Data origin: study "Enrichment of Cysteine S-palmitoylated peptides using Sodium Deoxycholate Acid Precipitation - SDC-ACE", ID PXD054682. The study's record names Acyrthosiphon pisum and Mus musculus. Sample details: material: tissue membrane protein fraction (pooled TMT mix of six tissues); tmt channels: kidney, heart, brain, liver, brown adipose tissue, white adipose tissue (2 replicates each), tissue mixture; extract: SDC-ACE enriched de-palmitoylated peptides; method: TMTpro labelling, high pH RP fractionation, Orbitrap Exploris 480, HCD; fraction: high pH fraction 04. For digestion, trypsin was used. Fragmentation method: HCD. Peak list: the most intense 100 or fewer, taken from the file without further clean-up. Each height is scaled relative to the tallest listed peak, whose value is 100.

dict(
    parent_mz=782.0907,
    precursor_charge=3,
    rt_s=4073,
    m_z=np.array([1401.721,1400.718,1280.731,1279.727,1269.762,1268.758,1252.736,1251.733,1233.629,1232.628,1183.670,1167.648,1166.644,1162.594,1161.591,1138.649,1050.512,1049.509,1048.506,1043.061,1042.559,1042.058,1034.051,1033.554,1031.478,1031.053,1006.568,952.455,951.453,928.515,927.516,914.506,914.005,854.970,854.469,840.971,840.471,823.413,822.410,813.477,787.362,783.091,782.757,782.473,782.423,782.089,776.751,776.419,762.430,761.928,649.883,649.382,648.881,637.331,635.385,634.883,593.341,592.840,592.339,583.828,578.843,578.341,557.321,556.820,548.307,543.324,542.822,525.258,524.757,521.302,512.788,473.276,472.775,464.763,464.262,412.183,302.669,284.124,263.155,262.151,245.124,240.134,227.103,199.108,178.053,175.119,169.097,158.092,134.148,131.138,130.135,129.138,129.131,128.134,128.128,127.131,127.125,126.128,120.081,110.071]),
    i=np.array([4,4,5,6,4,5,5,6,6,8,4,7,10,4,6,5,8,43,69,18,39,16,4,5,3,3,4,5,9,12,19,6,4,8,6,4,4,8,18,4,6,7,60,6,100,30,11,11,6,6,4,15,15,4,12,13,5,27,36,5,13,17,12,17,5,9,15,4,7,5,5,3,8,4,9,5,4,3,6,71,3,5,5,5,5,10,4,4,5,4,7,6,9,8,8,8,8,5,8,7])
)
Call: QRYRILNPAAIPEGQFIDSR (confidence 99%)
Molecular formula: C104H166N32O30; Intensity explained: 72%; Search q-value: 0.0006; Neutral mass: 2343.250 Da; Stretches of unproven order: Q1-R4, I5-N7, G14-Q15, F16-D18
Matched peaks: 262.151 y2, 1048.506 y9, 1049.509 y9 13C, 1042.559 b18^2 13C, 592.339 b10^2, 782.089 parent^3, 592.840 b10^2 13C, 927.516 b7-NH3, 822.410 y7, 1043.061 b18^2 13C2, 556.820 b9^2, 1042.058 b18^2, 648.881 b11^2, 649.382 b11^2 13C, 928.515 b7-NH3 13C, 557.321 b9^2 13C, 776.419 parent-NH3^3, 776.751 parent-NH3^3 13C, 1166.644 b10-NH3, 175.119 y1, 129.131 tag reporter, 951.453 y8, 464.262 b7-NH3^2, 127.131 tag reporter, 128.128 tag reporter, 854.970 b15^2 13C, 823.413 y7 13C, 1232.628 y11, 127.125 tag reporter, 120.081 F immonium, 128.134 tag reporter, 472.775 b7^2, 1050.512 y9 13C2, 1167.648 b10-NH3 13C, 130.135 tag reporter, 524.757 y9^2, 1161.591 y10, 854.469 b15^2, 129.138 tag reporter, 1233.629 y11 13C, 1279.727 b11-NH3, 762.430 b13^2 13C, 263.155 y2 13C, 761.928 b13^2, 512.788 b8-NH3^2, 134.148 tag reporter, 240.134 internal-PAA, 126.128 tag reporter, 1280.731 b11-NH3 13C, 412.183 internal-PEGQ, 521.302 b8^2, 227.103 internal-PE, 593.341 b10^2 13C2, 1033.554 b18-NH3^2, 199.108 internal-PE-CO, 548.307 b9-NH3^2, 583.828 b10-NH3^2, 952.455 y8 13C, 302.669 b4^2, 1034.051 b18-NH3^2 13C, 813.477 b6-NH3, 131.138 tag reporter, 1162.594 y10 13C, 464.763 b7-NH3^2 13C, 1400.718 y13, 1183.670 b10, 637.331 y5, 1401.721 y13 13C, 525.258 y9^2 13C, 169.097 internal-PA, 158.092 y1-NH3, 649.883 b11^2 13C2, 1031.478 y9-NH3, 245.124 y2-NH3, 473.276 b7^2 13C, 284.124 internal-PEG